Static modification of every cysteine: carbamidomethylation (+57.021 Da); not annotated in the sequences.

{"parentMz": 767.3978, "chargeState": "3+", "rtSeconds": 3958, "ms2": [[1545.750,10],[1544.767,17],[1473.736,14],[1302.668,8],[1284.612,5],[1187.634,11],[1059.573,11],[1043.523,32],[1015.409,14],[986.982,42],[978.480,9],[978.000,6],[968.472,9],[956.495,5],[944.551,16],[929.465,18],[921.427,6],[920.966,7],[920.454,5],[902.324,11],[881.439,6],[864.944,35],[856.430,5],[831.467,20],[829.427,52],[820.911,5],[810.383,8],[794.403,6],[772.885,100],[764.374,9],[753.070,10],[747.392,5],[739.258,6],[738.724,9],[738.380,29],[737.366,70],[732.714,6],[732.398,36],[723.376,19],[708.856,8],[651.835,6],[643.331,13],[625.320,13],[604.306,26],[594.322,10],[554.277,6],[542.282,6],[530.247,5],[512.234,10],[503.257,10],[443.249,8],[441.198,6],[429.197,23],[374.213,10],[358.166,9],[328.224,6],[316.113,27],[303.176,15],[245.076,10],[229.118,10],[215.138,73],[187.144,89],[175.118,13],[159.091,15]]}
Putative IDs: {"TLIDEAIAGNDQDLVKTEAQR": "99%"}
Modifications: none
Bonds covered: 19 of 20
Protein's organism: Nasonia vitripennis
Order not shown by the fragments: T1-L2
What each peak is: 175.118 y1, 187.144 a2, 215.138 b2, 229.118 ID internal, 245.076 DE internal, 303.176 y2, 316.113 DEA internal, 328.224 b3, 374.213 y3, 429.197 IDEA internal, 443.249 b4, 503.257 y4, 554.277 b5-18, 594.322 y10^2+, 604.306 y5, 625.320 b6-18, 643.331 b6, 651.835 y11^2+, 708.856 y12^2+, 732.398 y6, 737.366 y13^2+, 764.374 y14-17^2+, 772.885 y14^2+, 820.911 y15-17^2+, 829.427 y15^2+, 831.467 y7, 856.430 y16-17^2+, 864.944 y16^2+, 920.454 y17-18^2+, 929.465 y17^2+, 944.551 y8, 986.982 y18^2+, 1043.523 y19^2+, 1059.573 y9, 1187.634 y10, 1302.668 y11, 1473.736 y13, 1544.767 y14

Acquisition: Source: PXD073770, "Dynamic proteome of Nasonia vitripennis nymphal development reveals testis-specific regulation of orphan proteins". The analysed material came from Nasonia vitripennis. Digestion was done with trypsin. Mass spectrometer used: Q Exactive HF.